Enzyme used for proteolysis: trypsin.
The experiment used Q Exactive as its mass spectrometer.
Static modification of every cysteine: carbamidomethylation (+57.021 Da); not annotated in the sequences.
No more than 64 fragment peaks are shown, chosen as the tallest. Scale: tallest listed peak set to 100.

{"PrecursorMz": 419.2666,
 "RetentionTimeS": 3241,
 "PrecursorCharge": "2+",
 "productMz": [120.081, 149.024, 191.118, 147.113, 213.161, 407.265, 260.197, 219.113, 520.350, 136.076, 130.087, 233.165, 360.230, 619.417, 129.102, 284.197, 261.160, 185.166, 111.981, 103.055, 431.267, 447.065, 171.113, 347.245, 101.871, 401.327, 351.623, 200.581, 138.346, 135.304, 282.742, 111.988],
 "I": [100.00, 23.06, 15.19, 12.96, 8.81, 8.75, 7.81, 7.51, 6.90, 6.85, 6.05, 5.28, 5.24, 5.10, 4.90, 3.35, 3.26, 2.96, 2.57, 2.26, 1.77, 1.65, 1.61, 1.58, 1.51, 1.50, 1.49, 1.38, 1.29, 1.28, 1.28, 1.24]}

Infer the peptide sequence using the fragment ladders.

At charge 2+, a precursor m/z of 419.2666 gives a neutral mass of 836.519 Da.

Reading the y ions from the C-terminus, with water plus a proton (19.018) as the start:
y1 147.113: +128.095 = K
y2 260.197: +113.084 = L/I
y3 407.265: +147.068 = F
y4 520.350: +113.085 = L/I
y5 619.417: +99.067 = V
Beyond the last y ion, up to the whole peptide (MH+): 218.11 = tentatively A + F, order unknown

Starting from a proton (1.007), the b series reads from the N-terminus:
b2 219.113: +218.106 = tentatively A + F, order unknown
b4 431.267: +212.154 = tentatively L/I + V, order unknown
Final b -> MH+ less water: 388.25 = unidentified residues

The steps fix [gap 218.106]VLFLK, where a mass stands for residues that they leave open. Each L may be isoleucine.

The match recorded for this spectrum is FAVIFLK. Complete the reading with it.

218.106 Da is FA, whose residues add up to 218.106.
The whole peptide comes to 836.516 Da, against 836.519 measured.

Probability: 0.99
Peak identities: F immonium = 120.081, a2 = 191.118, y1 = 147.113, int VI = 213.161, y3 = 407.265, y2 = 260.197, b2 = 219.113, y4 = 520.350, y1-17 = 130.087, int IF-28 = 233.165, int VIF = 360.230, y5 = 619.417, y1-18 = 129.102, int AVI = 284.197, int IF = 261.160, int VI-28 = 185.166, b4 = 431.267, int AV = 171.113